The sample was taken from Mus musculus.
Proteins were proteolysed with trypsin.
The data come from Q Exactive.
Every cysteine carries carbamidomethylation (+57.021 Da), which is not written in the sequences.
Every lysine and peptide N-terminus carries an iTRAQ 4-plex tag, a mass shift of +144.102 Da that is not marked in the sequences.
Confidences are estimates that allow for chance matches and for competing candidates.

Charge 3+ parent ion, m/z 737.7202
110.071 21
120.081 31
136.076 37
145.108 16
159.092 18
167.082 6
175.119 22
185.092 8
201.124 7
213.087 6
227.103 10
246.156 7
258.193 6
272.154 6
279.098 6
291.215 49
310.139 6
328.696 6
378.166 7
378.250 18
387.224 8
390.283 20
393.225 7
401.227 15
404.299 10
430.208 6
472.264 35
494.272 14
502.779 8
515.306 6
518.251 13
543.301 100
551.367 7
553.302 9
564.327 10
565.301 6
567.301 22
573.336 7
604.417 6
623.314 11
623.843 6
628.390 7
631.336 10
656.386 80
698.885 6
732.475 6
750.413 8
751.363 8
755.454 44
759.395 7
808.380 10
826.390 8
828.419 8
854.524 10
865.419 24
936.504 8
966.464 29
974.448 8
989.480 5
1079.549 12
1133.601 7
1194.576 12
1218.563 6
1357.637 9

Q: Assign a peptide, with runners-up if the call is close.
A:
  GAQAAIVVYDITNQETFAR [almost certain, 99%]

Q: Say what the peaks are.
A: 543.30 b5, 656.39 b6, 755.45 b7, 136.08 imm. Y, 472.26 b4, 120.08 imm. F, 966.46 y8, 865.42 y7, 175.12 y1, 145.11 tag ion, 401.23 b3, 494.27 y4, 1079.55 y9, 1194.58 y10, 623.31 y5, 854.52 b8, 1357.64 y11, 246.16 y2, 393.23 y3, 378.17 VYD internal, 628.39 a6, 279.10 YD internal, 515.31 a5

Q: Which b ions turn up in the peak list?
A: b3, b4, b5, b6, b7 and b8.